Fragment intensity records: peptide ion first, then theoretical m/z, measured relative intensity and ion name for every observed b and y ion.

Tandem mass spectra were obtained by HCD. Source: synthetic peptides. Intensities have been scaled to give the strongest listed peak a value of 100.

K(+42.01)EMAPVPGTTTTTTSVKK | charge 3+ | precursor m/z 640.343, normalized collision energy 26
147.113=2 y1
275.208=2 y2
300.155=22 b2
431.196=14 b3
477.242=2 b9²⁺
483.777=4 y9²⁺
502.233=23 b4
534.301=4 y10²⁺
562.356=2 y5
599.286=7 b5
611.338=100 y12²⁺
660.872=2 y13²⁺
663.404=5 y6
698.354=35 b6
709.398=28 y14²⁺
744.917=16 y15²⁺
764.451=8 y7
810.437=31 y16²⁺
852.428=2 b8
865.499=10 y8
874.959=6 y17²⁺
953.476=2 b9
966.547=7 y9
1067.594=2 y10
1124.616=6 y11
1221.668=21 y12

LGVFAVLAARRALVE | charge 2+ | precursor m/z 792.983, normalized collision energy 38
148.060=46 y1
171.113=54 b2
247.129=11 y2
270.181=100 b3
407.748=3 y7²⁺
417.250=25 b4
443.267=22 y8²⁺
488.287=51 b5
499.811=13 b10²⁺
549.343=10 y10²⁺
577.861=34 b11²⁺
584.862=17 y11²⁺
587.355=43 b6
613.380=22 b12²⁺
658.396=37 y12²⁺
669.922=40 b13²⁺
700.439=5 b7
707.930=17 y13²⁺
719.456=37 b14²⁺
736.441=27 y14²⁺
743.452=5 y6
771.476=5 b8
814.489=7 y7
885.526=17 y8
998.615=26 b10
1097.679=15 y10
1168.716=16 y11
1315.784=12 y12

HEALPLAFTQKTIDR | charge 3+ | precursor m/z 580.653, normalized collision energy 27
175.119=44 y1
267.109=88 b2
274.645=24 b5²⁺
290.146=6 y2
316.690=7 y5²⁺
331.187=7 b6²⁺
338.146=21 b3
366.706=23 b7²⁺
380.719=6 y6²⁺
403.230=11 y3
431.243=31 y7²⁺
440.240=6 b8²⁺
451.230=60 b4
490.764=11 b9²⁺
504.278=54 y4
504.777=28 y8²⁺
540.296=18 y9²⁺
548.283=5 b5
596.838=4 y10²⁺
632.373=40 y5
645.364=100 y11²⁺
661.367=28 b6
669.364=3 b12²⁺
701.906=16 y12²⁺
732.404=47 b7
737.425=51 y13²⁺
760.431=25 y6
783.420=11 b14²⁺
801.946=33 y14²⁺
861.479=29 y7
879.472=12 b8
980.520=4 b9
1008.547=15 y8
1079.584=11 y9
1108.579=3 b10
1192.668=3 y10
1289.721=7 y11

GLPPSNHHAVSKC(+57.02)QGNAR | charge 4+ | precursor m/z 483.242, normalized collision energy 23
171.113=6 b2
409.872=4 y11³⁺
510.256=2 y9²⁺
545.775=4 y10²⁺
554.934=26 y15³⁺
587.285=100 y16³⁺